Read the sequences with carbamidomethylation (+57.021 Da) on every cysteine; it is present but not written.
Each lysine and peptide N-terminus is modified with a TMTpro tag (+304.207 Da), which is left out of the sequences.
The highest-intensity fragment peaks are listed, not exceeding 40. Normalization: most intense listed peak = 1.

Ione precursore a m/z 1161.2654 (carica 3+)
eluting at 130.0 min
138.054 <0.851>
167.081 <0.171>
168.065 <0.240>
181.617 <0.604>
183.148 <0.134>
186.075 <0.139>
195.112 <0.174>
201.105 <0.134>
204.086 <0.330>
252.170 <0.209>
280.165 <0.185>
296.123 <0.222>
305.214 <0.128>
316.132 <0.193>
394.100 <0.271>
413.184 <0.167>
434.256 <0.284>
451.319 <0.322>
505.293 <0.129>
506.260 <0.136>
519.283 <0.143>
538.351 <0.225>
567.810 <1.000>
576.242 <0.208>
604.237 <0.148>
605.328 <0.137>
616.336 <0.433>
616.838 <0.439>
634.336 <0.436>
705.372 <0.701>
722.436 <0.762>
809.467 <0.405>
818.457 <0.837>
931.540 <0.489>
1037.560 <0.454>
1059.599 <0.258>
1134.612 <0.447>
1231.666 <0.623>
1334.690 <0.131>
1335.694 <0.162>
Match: EAEALLQSMGLTPES(ph)PIVPPPMSPSSK
Match confidence: possible
Also possible: EAEALLQSMGLT(ph)PESPIVPPPMSPSSK (possible)
From protein: Isoform 2B of Cytoplasmic dynein 1 intermediate chain 2 (DYNC1I2, Q13409-2)
Protein positions: 59-85
Labelled peaks (best match): 451.319 is y1 +K | 538.351 is y2 +S | 722.436 is y4 +PS | 809.467 is y5 +S | 1037.560 is y7 +PM | 519.283 is y7²⁺ | 1134.612 is y8 +P | 567.810 is y8²⁺ | 1231.666 is y9 +P | 616.336 is y9²⁺ | 434.256 is b1 +E | 505.293 is b2 +A | 634.336 is b3 +E | 705.372 is b4 +A | 818.457 is b5 +L | 931.540 is b6 +L | 1059.599 is b7 +Q | 1334.690 is b10 +SMG | 195.112 is internal-PP | 316.132 is internal-PMS | 394.100 is internal-PES(ph) | 413.184 is internal-PPMS | 604.237 is internal-PES(ph)PI | 305.214 is tag ion | 616.838 is y9²⁺ isotope | 1335.694 is b10 isotope

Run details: The biological source of the sample is Homo sapiens. The sample: strain: RPE1; material: cells; tmt mix: wild type and Cdh1 mutant, barasertib and untreated. Protein cleavage by trypsin. For these measurements the instrument was Orbitrap Eclipse and fragmentation was done by HCD.